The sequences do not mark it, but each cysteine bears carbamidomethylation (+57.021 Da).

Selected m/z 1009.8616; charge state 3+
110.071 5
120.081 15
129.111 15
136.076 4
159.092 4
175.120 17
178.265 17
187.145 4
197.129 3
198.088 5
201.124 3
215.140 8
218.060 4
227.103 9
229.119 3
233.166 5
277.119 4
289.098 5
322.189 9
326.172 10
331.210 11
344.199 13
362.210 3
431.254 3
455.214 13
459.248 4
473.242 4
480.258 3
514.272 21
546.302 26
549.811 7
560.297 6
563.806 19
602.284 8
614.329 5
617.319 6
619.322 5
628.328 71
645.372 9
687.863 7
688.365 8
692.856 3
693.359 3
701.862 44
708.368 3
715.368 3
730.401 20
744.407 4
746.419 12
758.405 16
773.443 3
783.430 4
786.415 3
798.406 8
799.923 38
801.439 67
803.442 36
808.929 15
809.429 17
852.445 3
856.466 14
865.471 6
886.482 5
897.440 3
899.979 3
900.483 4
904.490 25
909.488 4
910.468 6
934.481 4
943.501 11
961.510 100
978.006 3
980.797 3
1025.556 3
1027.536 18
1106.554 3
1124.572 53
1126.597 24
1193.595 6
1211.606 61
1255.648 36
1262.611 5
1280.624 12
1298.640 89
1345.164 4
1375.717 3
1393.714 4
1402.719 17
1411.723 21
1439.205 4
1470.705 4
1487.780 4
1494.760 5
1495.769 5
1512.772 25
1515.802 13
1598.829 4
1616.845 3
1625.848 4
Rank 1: ALHHTGLAPEVEFITLSSYGTGTVSQGVR
How sure: firm
Formula: C134H211N37O43
Monoisotopic mass: 3026.5461 Da
Matched intensity: 88%
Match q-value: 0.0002
Protein match: Hypoxanthine phosphoribosyltransferase (hpt, Q2K3N8)
Position in protein: 56-84
Taxon: Rhizobium etli
Neutral mass: 3026.563 Da
Residues whose order the peaks leave open: A1-H3, P9-E10, S25-Q26, G27-V28
Peak assignments: 175.12 y1+; 331.21 y3+; 546.30 y5+; 645.37 y6+; 746.42 y7+; 803.44 y8+; 904.49 y9+; 961.51 y10+; 1124.57 y11+; 1211.61 y12+; 1298.64 y13+; 1411.72 y14+; 1512.77 y15+; 1625.85 y16+; 322.19 b3+; 459.25 b4+; 560.30 b5+; 617.32 b6+; 730.40 b7+; 801.44 b8+; 1027.54 b10+; 514.27 b10++; 1126.60 b11+; 563.81 b11++; 1255.65 b12+; 628.33 b12++; 1402.72 b13+; 701.86 b13++; 1515.80 b14+; 758.41 b14++; 1616.85 b15+; 808.93 b15++; 865.47 b16++; 786.42 y8-NH3+; 886.48 y9-H2O+; 943.50 y10-H2O+; 1193.60 y12-H2O+; 1280.62 y13-H2O+; 1393.71 y14-H2O+; 1494.76 y15-H2O+; 783.43 b8-H2O+; 619.32 b12-H2O++; 692.86 b13-H2O++; 1598.83 b15-H2O+; 799.92 b15-H2O++; 856.47 b16-H2O++; 899.98 b17-H2O++; 431.25 a4+; 773.44 a8+; 187.15 int. IT-CO; 197.13 int. IT-H2O; 201.12 int. LS; 215.14 int. IT; 227.10 int. PE; 229.12 int. EV; 277.12 int. EF; 326.17 int. PEV; 344.20 int. FIT-H2O; 362.21 int. FIT; 455.21 int. PEVE; 602.28 int. PEVEF; 715.37 int. PEVEFI; 110.07 immonium H; 120.08 immonium F; 136.08 immonium Y; 693.36 b13-H2O++ 13C; 809.43 b15++ 13C; 900.48 b17-H2O++ 13C; 1495.77 y15-H2O+ 13C

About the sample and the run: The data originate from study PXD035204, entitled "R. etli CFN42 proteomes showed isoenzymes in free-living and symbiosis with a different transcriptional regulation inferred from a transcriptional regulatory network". Organism(s): Rhizobium etli CFN 42. Conditions of this sample: strain: CFN42; material: bacteroids from root nodules; setting: symbiosis with Phaseolus vulgaris; time: 18 days post-inoculation. The peptides come from proteins digested with trypsin. The mass spectrometer used was LTQ, with HCD as the fragmentation method.